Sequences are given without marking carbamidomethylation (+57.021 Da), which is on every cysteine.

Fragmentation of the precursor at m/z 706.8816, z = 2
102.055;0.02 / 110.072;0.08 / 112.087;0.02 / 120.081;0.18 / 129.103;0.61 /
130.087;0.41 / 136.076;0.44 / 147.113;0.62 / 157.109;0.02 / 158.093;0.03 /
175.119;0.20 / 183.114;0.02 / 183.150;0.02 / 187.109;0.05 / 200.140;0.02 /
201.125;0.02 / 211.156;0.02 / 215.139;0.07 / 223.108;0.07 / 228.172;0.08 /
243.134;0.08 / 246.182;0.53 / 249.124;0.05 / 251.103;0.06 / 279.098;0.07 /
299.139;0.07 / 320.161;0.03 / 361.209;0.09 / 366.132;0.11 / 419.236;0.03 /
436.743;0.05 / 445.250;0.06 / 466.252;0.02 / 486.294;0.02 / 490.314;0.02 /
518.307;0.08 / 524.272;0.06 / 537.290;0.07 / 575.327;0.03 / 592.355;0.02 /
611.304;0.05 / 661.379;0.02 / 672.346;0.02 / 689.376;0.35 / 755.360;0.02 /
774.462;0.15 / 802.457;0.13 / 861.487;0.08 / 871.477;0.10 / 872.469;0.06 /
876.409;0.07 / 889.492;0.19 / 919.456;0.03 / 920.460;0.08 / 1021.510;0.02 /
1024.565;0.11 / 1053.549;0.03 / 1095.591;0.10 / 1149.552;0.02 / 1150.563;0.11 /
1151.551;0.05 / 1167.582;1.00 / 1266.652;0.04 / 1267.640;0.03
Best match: RVYVGNLSYDVK
Estimated confidence: 99%
Lower-ranked matches: none in contention
Modifications: none | Formula: C64H101N17O19 | Monoisotopic mass: 1411.7460 Da | Precursor error: +1.9 ppm | Share of listed intensity explained: 76% | Cleavages seen: 9 of 11 | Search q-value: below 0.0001 | Order not fixed by the main ion series: R1-Y3
Explained peaks:
- 147.113: y_1
- 246.182: y_2
- 361.209: y_3
- 524.272: y_4
- 611.304: y_5
- 419.236: b_3
- 518.307: b_4
- 575.327: b_5
- 689.376: b_6
- 802.457: b_7
- 889.492: b_8
- 445.250: b_8++
- 1167.582: b_10
- 1266.652: b_11
- 129.103: y_1-H2O
- 130.087: y_1-NH3
- 228.172: y_2-H2O
- 672.346: b_6-NH3
- 871.477: b_8-H2O
- 872.469: b_8-NH3
- 1150.563: b_10-NH3
- 490.314: a_4
- 661.379: a_6
- 774.462: a_7
- 183.114: internal LS-H2O
- 201.125: internal LS
- 223.108: internal SY-CO
- 251.103: internal SY
- 279.098: internal YD
- 320.161: internal YVG
- 366.132: internal SYD
- 112.087: imm(R-NH3)
- 136.076: imm(Y)

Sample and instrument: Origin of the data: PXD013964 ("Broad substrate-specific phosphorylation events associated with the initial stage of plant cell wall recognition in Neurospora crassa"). The specimen is from Neurospora crassa. Experimental condition: strain: FGSC 2489; genotype: wild type; medium: Vogel's salts, pre-grown on 2% sucrose; treatment: D-xylose; dose: 2 mM; time: 2 minute. Protease for the digest: trypsin. The experiment used Q Exactive as its mass spectrometer.